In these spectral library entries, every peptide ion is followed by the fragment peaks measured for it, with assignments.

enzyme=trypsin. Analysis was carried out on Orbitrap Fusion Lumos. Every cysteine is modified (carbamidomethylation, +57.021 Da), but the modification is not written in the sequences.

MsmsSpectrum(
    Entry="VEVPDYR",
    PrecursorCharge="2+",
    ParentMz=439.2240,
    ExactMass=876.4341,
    mz=[120.081,129.102,130.086,133.061,136.076,147.113,155.117,173.128,175.119,183.113,185.092,197.128,199.108,200.139,201.123,213.087,215.139,225.098,229.118,233.165,244.093,267.109,286.150,287.140,294.147,303.178,313.186,315.177,320.173,321.156,338.183,338.674,360.199,381.211,432.220,433.260,453.210,492.254,522.257,533.235,546.298,550.261,571.344,579.287,591.347,603.339,618.289,632.303,635.344,646.332,649.330,666.290,676.342,692.379,718.348,760.362,763.365,778.370,813.430,831.427,917.519,925.477,968.489,1031.461],
    ab=[16,13,4,3,11,8,2,4,14,5,3,2,2,6,41,3,2,6,54,3,4,2,2,2,3,4,3,3,3,5,100,8,4,2,5,2,5,2,3,7,7,67,4,12,6,2,3,3,3,4,37,2,12,3,11,4,3,21,14,9,3,8,2,2],
    ion=["","","","","imm(Y)","","","","y1","","internal-PD-CO","internal-VP","","","a2","internal-PD","","","b2","","","","","","","","","","y2-H2O","y2-NH3","y2","","","","","","y3","","b5-H2O","y4-NH3","","y4","","","","","","y5-NH3","","","y5","","","","","y6-H2O","","y6","","","","","",""]
)
Conf.: very strong

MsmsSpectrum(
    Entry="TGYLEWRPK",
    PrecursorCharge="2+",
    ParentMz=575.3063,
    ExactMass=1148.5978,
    mz=[129.102,136.076,147.113,159.076,175.119,183.076,193.097,200.103,215.139,221.092,226.155,243.134,244.166,249.160,260.197,261.155,277.119,277.155,304.130,322.140,322.187,326.162,334.178,343.188,345.141,383.241,400.267,407.230,435.223,455.212,458.251,472.231,564.271,566.277,566.792,569.315,585.314,586.346,679.342,697.377,698.367,700.377,715.392,748.377,759.424,776.393,792.452,805.400,811.446,828.472,846.451,863.428,878.451,890.471,906.447,932.448,950.456,974.513,991.535,1031.526,1048.557,1061.484,1090.480,1149.610],
    ab=[3,73,3,8,2,4,4,6,2,3,2,3,9,11,2,4,3,4,2,28,11,5,2,5,2,1,9,2,3,2,5,7,2,2,2,4,6,63,2,8,6,7,90,3,2,15,2,3,6,100,3,8,2,5,7,2,24,2,31,1,25,2,4,18],
    ion=["y1-H2O","imm(Y)","y1","b2","","","internal-GY-CO","","internal-LE-CO","internal-GY","y2-H2O","internal-LE","y2","internal-YL-CO","","","","internal-YL","b3-H2O","b3","","","internal-GYL","internal-WR","","y3-NH3","y3","a4","b4","","","internal-EWR","b5","","precursor-NH3(2+)","y4-NH3","internal-LEWR","y4","","y5-H2O","y5-NH3","","y5","","","","","","y6-NH3","y6","","","a7","","b7","","","y7-NH3","y7","y8-NH3","y8","","","precursor"]
)
Conf.: very strong